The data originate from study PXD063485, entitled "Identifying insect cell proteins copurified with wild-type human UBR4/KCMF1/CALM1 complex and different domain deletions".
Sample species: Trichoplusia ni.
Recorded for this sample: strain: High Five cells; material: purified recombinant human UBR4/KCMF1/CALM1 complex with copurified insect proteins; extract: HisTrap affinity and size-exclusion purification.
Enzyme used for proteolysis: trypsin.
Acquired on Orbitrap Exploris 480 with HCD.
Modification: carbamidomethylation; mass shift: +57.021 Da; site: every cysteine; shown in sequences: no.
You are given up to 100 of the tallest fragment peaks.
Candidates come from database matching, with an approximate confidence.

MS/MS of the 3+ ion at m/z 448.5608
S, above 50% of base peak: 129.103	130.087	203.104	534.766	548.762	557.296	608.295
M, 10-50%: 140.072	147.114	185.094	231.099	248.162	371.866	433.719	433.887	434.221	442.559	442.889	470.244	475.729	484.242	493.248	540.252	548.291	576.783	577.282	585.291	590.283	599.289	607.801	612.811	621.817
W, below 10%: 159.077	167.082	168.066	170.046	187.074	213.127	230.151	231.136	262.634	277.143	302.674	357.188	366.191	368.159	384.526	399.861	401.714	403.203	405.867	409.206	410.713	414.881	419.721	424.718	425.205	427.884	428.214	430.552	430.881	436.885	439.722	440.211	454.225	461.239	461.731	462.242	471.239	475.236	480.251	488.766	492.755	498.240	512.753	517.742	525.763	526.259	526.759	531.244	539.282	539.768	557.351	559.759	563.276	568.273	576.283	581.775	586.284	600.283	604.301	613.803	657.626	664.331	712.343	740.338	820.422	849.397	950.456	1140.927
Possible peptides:
* TEHRSERAETK (firm, 99%)
Formula: C53H90N20O21 | Error: +1.2 ppm | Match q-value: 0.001 | Source protein: Uncharacterized protein LOC113496134 (LOC113496134, A0A7E5VRY9) | Organism: Trichoplusia ni | Order not fixed by the main ion series: S5-E6, R7-A8
Ion assignments: y1-H2O at 129.103; y1-NH3 at 130.087; y1 at 147.114; a2 at 203.104; y2-H2O at 230.151; b2 at 231.099; y2-NH3 at 231.136; y2 at 248.162; b4++ at 262.634; y5++ at 302.674; internal ERA at 357.188; b3 at 368.159; y9+++ at 371.866; y7++ at 410.713; y10+++ at 414.881; b7-H2O++ at 439.722; b7-NH3++ at 440.211; p-H2O+++ at 442.559; p-NH3+++ at 442.889; b8-H2O++ at 475.236; b8-NH3++ at 475.729; y8-NH3++ at 480.251; b8++ at 484.242; y8++ at 488.766; b9-NH3++ at 540.252; y9-H2O++ at 548.291; b9++ at 548.762; y9++ at 557.296; b10-H2O++ at 590.283; b10++ at 599.289; y10-H2O++ at 612.811; y10++ at 621.817; a6 at 712.343; b6 at 740.338; y7 at 820.422; b8-NH3 at 950.456